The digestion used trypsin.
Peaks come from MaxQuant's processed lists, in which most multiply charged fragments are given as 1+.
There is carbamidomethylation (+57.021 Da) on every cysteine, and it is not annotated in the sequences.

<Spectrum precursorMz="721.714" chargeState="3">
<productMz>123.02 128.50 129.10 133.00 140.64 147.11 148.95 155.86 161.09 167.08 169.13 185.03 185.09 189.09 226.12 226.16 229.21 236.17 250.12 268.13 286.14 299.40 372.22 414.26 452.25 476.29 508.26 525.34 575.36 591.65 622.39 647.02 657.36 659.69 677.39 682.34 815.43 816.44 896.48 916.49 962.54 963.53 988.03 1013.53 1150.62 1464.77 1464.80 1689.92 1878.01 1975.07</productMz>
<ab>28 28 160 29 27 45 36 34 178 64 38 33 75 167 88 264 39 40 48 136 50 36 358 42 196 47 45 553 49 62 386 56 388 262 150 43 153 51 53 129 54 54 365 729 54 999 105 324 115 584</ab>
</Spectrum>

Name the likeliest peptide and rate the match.
1. TSPSTPKPPEKPTSAPSTPQK (0.99)

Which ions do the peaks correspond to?
129.10 y1-H2O
147.11 y1
161.09 a2
167.08 internal SP-H2O
185.09 internal SP
189.09 b2
226.12 internal PQ
226.16 internal PK
268.13 b3-H2O
286.14 b3
372.22 y3
452.25 internal KPPE
657.36 y6
682.34 b7-NH3
815.43 y8
916.49 y9
988.03 y19++
1013.53 y10
1150.62 b11
1464.77 y14
1689.92 y16
1878.01 y18
1975.07 y19

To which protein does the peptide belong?
Neurofilament heavy polypeptide-like isoform X1 (LOC113505738, A0A7E5WU28, Trichoplusia ni), residues 180 to 200.

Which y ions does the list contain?
y1, y3, y6, y8, y9, y10, y14, y16, y18 and y19.